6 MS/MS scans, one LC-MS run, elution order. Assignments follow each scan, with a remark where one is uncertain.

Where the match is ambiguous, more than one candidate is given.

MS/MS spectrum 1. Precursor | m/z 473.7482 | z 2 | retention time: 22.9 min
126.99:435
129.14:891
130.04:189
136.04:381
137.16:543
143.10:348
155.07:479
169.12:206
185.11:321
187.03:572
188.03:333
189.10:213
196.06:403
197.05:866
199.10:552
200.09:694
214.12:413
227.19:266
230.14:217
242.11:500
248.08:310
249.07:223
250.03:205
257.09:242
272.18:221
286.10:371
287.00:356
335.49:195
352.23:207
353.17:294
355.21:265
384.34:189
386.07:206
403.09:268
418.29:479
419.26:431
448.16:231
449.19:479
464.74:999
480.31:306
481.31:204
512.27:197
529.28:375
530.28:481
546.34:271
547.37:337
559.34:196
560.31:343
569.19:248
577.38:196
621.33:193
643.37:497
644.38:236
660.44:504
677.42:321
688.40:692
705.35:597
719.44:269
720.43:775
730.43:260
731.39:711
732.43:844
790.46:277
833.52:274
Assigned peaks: 155.07 (y1 +K(+8)), 286.10 (y2 +M), 449.19 (y3 +Y), 577.38 (y4 +Q), 705.35 (y5 +Q), 242.11 (b2 +QI), 137.16 (y1-H2O), 352.23 (b3-H2O), 214.12 (a2), 353.17 (b3-NH3 or y5 2+), 464.74 (p-H2O 2+), 136.04 (imm. Y)
First choice: QIQQYMK(+8), almost certain
Precursor error: -1.6 ppm; Bonds covered: 5 of 6; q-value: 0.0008; From protein: Heat shock 70 kDa protein 4 (HSPA4, P34932)

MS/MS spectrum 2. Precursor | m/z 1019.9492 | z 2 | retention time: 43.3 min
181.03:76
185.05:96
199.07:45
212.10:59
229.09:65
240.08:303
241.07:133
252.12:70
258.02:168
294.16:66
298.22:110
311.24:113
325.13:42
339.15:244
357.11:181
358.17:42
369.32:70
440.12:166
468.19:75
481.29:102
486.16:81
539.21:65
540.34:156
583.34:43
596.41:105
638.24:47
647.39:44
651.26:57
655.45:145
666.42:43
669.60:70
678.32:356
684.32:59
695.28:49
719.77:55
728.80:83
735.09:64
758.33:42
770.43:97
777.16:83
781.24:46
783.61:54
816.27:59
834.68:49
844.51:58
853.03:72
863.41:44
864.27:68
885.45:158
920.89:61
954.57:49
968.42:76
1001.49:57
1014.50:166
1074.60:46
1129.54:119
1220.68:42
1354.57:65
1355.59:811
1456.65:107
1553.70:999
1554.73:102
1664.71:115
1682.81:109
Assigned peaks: 185.05 (y1 +R(+10)), 298.22 (y2 +L), 540.34 (y4 +IE), 655.45 (y5 +D), 770.43 (y6 +D), 885.45 (y7 +D), 1014.50 (y8 +E), 1129.54 (y9 +D), 1355.59 (y11 +PE), 678.32 (y11 2+), 1456.65 (y12 +T), 728.80 (y12 2+), 1553.70 (y13 +P), 1682.81 (y14 +E), 258.02 (b2 +EQ), 357.11 (b3 +V), 486.16 (b4 +E), 583.34 (b5 +P), 684.32 (b6 +T), 1664.71 (y14-H2O), 240.08 (b2-H2O), 339.15 (b3-H2O), 468.19 (b4-H2O), 666.42 (b6-H2O), 358.17 (b3 13C), 1554.73 (y13 13C)
First choice: EQVEPTPEDEDDDIELR(+10), almost certain
Precursor error: -2.5 ppm; Bonds covered: 13 of 16; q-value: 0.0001; From protein: Retrotransposon-derived protein PEG10 (PEG10, Q86TG7)

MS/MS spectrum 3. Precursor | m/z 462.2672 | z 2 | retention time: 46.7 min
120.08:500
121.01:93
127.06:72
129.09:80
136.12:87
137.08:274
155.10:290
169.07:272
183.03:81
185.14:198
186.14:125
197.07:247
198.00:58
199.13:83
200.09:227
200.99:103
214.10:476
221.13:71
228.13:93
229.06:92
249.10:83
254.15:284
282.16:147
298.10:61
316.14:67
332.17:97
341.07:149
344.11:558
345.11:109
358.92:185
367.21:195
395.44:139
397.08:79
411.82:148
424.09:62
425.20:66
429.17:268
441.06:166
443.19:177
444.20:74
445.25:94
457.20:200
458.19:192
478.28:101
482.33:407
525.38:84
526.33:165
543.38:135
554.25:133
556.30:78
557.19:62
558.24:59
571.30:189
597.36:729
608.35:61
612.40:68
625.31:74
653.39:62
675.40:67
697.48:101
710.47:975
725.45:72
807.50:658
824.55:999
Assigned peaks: 155.10 (y1 +K(+8)), 254.15 (y2 +V), 367.21 (y3 +L), 482.33 (y4 +D), 597.36 (y5 +D), 710.47 (y6 +I), 824.55 (y7 +N), 214.10 (b2 +VN), 137.08 (y1-H2O), 197.07 (b2-NH3), 424.09 (b4-H2O), 425.20 (b4-NH3), 653.39 (b6-NH3)
First choice: VNIDDLVK(+8), almost certain
Precursor error: -1.8 ppm; Bonds covered: 7 of 7; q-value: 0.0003; From protein: Mitochondrial proton/calcium exchanger protein (LETM1, O95202)

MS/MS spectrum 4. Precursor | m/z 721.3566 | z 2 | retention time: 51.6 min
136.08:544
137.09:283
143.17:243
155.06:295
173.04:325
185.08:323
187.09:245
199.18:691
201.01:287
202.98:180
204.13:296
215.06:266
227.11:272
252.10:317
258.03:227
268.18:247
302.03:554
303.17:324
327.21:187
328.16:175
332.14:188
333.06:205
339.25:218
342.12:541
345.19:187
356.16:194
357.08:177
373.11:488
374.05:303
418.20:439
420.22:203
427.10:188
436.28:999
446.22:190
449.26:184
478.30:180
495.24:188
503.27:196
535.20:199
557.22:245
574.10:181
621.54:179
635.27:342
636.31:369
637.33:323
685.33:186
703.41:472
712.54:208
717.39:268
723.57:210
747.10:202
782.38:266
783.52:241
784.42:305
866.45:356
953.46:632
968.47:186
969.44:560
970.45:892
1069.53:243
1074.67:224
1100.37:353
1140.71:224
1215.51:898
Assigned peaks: 155.06 (y1 +K(+8)), 446.22 (y3 +YQ), 574.10 (y4 +Q), 703.41 (y5 +E), 866.45 (y6 +Y), 953.46 (y7 +S), 1100.37 (y8 +F), 1215.51 (y9 +D), 227.11 (b2 +LL), 342.12 (b3 +D), 557.22 (y4-NH3), 685.33 (y5-H2O), 199.18 (a2), 968.47 (a8), 712.54 (p-H2O 2+), 136.08 (imm. Y)
First choice: LLDFSYEQYQK(+8), almost certain
Precursor error: -2.1 ppm; Bonds covered: 8 of 10; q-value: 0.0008; From protein: BOS complex subunit NCLN (NCLN, Q969V3)

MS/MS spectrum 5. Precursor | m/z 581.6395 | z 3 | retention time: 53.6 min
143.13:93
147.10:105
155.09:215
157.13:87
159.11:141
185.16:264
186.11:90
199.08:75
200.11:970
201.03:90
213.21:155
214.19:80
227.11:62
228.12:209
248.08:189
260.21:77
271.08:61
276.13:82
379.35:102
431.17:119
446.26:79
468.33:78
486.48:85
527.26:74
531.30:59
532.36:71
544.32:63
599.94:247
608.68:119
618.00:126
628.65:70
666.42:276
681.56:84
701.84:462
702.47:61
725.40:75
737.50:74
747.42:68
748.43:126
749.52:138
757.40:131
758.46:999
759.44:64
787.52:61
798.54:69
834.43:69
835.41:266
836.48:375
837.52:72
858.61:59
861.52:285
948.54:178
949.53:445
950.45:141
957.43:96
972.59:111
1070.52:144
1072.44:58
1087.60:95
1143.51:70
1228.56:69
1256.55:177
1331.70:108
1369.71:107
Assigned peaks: 147.10 (y1 +K), 260.21 (y2 +L), 446.26 (y3 +W), 798.54 (y6 +RPV), 972.59 (y8 +SS), 1087.60 (y9 +D), 544.32 (y9 2+), 608.68 (y10 2+ +E), 1331.70 (y11 +D), 666.42 (y11 2+), 701.84 (y12 2+ +A), 468.33 (y12 3+), 758.46 (y13 2+ +L), 228.12 (b2 +(cam)-GI), 527.26 (b5 +LAD), 858.61 (b8 +EDS), 1070.52 (y9-NH3), 749.52 (y13-H2O 2+), 200.11 (a2), 599.94 (b11 2+ or y10-H2O 2+), 159.11 (imm. W)
First choice: (cam)-GILADEDSSRPVWLK, more likely than not

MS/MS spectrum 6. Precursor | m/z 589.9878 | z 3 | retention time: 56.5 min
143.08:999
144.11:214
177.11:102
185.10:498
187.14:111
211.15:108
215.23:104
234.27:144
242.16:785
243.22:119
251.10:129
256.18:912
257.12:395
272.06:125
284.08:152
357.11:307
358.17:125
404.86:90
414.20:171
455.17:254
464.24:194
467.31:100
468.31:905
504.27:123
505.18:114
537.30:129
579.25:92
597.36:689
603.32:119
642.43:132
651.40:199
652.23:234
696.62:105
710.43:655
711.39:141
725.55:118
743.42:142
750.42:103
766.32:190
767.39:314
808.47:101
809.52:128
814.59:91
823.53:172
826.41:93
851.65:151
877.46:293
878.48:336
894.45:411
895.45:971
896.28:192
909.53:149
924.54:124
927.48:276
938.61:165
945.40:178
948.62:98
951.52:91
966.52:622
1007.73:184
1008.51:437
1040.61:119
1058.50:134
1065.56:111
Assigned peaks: 185.10 (y1 +R(+10)), 272.06 (y2 +S), 468.31 (y4 +PV), 597.36 (y5 +E), 710.43 (y6 +I), 823.53 (y7 +L), 924.54 (y8 +T), 251.10 (b2 +IH), 414.20 (b3 +Y), 642.43 (b5 +LD), 743.42 (b6 +T), 945.40 (b8 +TT), 1058.50 (b9 +L), 579.25 (y5-H2O), 927.48 (b8-H2O), 1040.61 (b9-H2O), 711.39 (y6 13C)
First choice: IHYLDTTTLIEPVSR(+10), almost certain
Precursor error: -1.5 ppm; Bonds covered: 11 of 14; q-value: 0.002; From protein: Adapter molecule crk (CRK, P46108)

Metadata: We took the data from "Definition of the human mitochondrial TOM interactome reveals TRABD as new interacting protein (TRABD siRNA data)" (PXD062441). organism=Homo sapiens. Sample details: strain: HEK293 Flp-In T-REx; material: whole cell lysate; medium: SILAC DMEM high glucose with 10% dialyzed FBS; time: 72 h after siRNA transfection; silac mix: TRABD siRNA versus non-targeting siRNA. Digested with trypsin. The spectra come from Orbitrap Ascend, and fragmentation was by HCD. Fragment tolerance: 0.5 m/z.